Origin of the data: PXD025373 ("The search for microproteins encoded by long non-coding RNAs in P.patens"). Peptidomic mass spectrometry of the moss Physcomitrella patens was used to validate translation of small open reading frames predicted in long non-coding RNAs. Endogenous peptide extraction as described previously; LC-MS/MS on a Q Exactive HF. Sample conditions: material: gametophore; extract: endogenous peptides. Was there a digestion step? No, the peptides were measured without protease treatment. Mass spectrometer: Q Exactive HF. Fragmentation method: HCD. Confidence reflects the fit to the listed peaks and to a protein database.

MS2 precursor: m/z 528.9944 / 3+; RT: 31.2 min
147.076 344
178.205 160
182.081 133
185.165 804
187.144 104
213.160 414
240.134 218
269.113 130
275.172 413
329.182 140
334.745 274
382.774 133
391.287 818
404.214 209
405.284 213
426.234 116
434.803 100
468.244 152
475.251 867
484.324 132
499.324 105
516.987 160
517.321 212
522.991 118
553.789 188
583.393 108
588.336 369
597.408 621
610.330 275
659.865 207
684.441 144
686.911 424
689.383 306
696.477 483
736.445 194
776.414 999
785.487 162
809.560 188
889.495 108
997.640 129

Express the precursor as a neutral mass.
The neutral mass is 1583.961 Da, from (m/z − 1.00728) × 3.

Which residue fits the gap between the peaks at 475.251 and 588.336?
Peak-to-peak difference 113.085; matches leucine or isoleucine (L/I), residue mass 113.084.

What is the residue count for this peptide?
Length: 14 residues.

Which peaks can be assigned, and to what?
147.08  y1 +Q
275.17  y2 +K
404.21  y3 +E
475.25  y4 +A
588.34  y5 +I
689.38  y6 +T
776.41  y7 +S
889.50  y8 +L
686.91  y12(2+)
736.45  y13(2+) +V
213.16  b2 +IV
583.39  b5 +KKN
696.48  b6 +I
809.56  b7 +L
405.28  b7(2+)
997.64  b9 +ST
499.32  b9(2+)
185.17  a2
522.99  p-H2O(3+)
329.18  internal-AEK
484.32  internal-KKNI

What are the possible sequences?
1. IVKKNILSTIAEKQ: 99%

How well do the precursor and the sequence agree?
Compared with the calculated m/z (528.9943), the error amounts to +0.2 ppm.